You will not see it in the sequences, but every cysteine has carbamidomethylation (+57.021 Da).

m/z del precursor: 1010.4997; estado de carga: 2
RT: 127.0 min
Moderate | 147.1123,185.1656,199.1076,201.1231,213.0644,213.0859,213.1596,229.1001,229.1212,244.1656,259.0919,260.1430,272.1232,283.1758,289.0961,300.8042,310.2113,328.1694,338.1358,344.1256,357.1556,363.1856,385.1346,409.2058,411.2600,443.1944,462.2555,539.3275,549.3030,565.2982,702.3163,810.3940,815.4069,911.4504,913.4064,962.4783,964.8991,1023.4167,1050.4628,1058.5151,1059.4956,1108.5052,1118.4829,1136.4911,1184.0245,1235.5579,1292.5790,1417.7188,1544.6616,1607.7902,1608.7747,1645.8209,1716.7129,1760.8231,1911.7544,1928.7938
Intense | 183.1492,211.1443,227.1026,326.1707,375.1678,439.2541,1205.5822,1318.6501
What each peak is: 1318.6501 = y12 | 1205.5822 = y11 | 375.1678 = b3 | 244.1656 = y2 | 1645.8209 = y15 | 1058.5151 = y10 | 443.1944 = int DPMV | 328.1694 = int PMV | 147.1123 = y1 | 344.1256 = int DPM | 815.4069 = b7 | 1417.7188 = y13 | 911.4504 = y9 | 810.3940 = y8 | 1760.8231 = y16 | 357.1556 = b3-H2O | 962.4783 = b8 | 260.1430 = b2 | 565.2982 = y5
Leading candidate: MKDPMVIFFTSGTTGYPK (0.99)
Modifications: none; Formula: C93H142N20O26S2; Precursor mass error: +0.1 ppm; Bonds covered: 11 of 17; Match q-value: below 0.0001; Measured neutral mass: 2018.985 Da

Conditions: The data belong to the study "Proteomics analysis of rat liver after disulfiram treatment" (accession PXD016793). The analysed material came from Rattus norvegicus. Conditions of this sample: strain: Sprague-Dawley; material: liver; treatment: disulfiram; dose: 100 mg/kg body weight; medium: standard diet; time: 12 weeks. The sample was digested using trypsin. Recorded with HCD fragmentation (instrument: Q Exactive).